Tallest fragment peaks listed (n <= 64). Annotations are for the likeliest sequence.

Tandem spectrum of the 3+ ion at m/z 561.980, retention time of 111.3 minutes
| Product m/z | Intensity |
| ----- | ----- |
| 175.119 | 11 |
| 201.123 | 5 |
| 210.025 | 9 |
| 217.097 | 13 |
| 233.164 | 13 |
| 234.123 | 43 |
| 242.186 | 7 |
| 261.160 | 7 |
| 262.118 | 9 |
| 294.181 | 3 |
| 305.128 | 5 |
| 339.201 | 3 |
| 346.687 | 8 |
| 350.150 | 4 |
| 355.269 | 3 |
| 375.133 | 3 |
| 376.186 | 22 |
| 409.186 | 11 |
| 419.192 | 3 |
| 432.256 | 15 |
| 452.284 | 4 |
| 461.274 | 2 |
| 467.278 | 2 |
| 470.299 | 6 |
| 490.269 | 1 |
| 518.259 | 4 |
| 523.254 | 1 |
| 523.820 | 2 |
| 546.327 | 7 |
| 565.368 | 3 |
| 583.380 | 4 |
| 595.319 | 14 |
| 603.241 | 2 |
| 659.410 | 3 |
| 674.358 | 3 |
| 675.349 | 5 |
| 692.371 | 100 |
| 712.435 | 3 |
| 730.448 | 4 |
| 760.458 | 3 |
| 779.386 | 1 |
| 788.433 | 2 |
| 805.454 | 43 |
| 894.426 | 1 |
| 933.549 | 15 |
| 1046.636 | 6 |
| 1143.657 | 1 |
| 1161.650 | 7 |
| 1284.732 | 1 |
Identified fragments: y(1) at 175.119, FL-CO internal at 233.164, a(2) at 234.123, LK internal at 242.186, FL internal at 261.160, b(2) at 262.118, y(6) 2+ at 346.687, LKL internal at 355.269, FLD internal at 376.186, b(3) at 409.186, PYSA internal at 419.192, y(4) at 432.256, y(8) 2+ at 467.278, LDLK internal at 470.299, PYSAV internal at 518.259, FFLD internal at 523.254, y(9) 2+ at 523.820, y(5) at 595.319, y(6)-H2O at 674.358, y(6)-NH3 at 675.349, y(6) at 692.371, y(7)-NH3 at 788.433, y(7) at 805.454, y(8) at 933.549, y(9) at 1046.636, y(10)-H2O at 1143.657, y(10) at 1161.650
Candidate sequences:
1) NFFLDLKLPYSAVR isolated at M+1 (90%)
Modified residues: none | Formula: C81H123N19O20 | Calculated mass: 1681.9192 Da | Matched intensity: 81% | Cleavages seen: 10 of 13

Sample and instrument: Source organism: Salmo salar. Conditions of this sample: material: blood plasma. Proteins were cut into peptides with trypsin. Mass spectrometer: Q Exactive.